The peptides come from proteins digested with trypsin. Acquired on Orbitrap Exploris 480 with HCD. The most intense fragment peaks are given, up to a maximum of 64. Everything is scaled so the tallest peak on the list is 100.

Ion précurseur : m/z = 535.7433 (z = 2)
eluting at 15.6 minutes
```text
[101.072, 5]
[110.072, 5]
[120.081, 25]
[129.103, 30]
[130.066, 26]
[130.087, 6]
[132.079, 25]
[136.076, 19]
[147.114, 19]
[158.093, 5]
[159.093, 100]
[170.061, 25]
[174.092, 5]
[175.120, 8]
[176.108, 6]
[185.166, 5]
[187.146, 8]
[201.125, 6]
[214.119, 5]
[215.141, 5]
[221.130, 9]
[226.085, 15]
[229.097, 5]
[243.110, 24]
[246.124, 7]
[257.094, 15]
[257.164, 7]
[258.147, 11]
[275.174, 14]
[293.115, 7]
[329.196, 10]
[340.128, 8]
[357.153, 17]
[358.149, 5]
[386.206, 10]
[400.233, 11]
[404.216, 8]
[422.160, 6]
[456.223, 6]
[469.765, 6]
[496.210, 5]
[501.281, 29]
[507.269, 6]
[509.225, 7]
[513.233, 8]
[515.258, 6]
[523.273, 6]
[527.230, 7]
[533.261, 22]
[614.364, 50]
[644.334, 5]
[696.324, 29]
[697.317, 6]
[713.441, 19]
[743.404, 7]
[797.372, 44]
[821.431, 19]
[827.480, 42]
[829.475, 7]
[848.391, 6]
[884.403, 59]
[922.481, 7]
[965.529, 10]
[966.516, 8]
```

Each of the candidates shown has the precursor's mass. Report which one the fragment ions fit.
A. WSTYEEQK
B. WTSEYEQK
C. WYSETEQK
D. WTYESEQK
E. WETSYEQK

Candidate A.

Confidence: 90%
Ion assignments: y1 = 147.11, y2 = 275.17, y3 = 404.22, y4 = 533.26, y5 = 696.32, y6 = 797.37, y7 = 884.40, y1-H2O = 129.10, y1-NH3 = 130.09, y2-H2O = 257.16, y2-NH3 = 258.15, y3-H2O = 386.21, a2 = 246.12, p-NH3++ = 527.23, int. YEE = 422.16, immonium Q = 101.07, immonium Y = 136.08, immonium W = 159.09